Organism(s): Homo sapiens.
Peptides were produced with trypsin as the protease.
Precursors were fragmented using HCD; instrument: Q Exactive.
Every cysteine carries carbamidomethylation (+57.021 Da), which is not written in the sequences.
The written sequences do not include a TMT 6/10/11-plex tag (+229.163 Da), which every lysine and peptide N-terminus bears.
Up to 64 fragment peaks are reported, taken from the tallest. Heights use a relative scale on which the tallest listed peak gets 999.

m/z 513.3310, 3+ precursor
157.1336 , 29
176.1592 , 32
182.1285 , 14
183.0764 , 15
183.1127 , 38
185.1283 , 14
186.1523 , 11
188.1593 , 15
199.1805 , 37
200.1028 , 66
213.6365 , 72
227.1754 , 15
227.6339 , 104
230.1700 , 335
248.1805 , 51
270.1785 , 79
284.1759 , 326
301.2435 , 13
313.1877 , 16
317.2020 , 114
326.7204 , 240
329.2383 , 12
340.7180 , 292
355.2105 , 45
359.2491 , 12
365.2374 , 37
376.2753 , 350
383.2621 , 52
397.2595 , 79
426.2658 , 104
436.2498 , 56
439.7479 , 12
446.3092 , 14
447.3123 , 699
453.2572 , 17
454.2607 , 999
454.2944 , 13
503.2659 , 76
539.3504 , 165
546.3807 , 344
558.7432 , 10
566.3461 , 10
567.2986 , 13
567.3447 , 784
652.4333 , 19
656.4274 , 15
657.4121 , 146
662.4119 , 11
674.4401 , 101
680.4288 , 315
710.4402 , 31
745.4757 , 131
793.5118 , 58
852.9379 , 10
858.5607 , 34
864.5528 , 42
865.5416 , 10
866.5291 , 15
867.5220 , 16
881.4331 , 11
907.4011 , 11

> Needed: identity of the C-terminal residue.
It is lysine (K).

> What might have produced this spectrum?
SHLIIAQVAK
Reliability: 99%

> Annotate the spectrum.
mz,ion
454.26,b2
567.34,b3
447.31,y2
376.28,y1
546.38,y3
230.17,whole tag
284.18,b3(2+)
680.43,b4
340.72,b4(2+)
539.35,a3
657.41,y4-17
745.48,y5
317.20,b1
426.27,a2
227.63,b2(2+)
674.44,y4
397.26,b5(2+)
200.10,internal AQ
793.51,b5
436.25,b2-18
864.55,b6
199.18,internal LI-28
858.56,y6
157.13,internal IA-28
652.43,a4
313.19,internal IAQ
656.43,y4-18
227.18,internal LI
185.13,internal IA
359.25,y1-17
662.41,b4-18

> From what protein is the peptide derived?
Biotinidase (BTD, P43251), residues 330 to 339.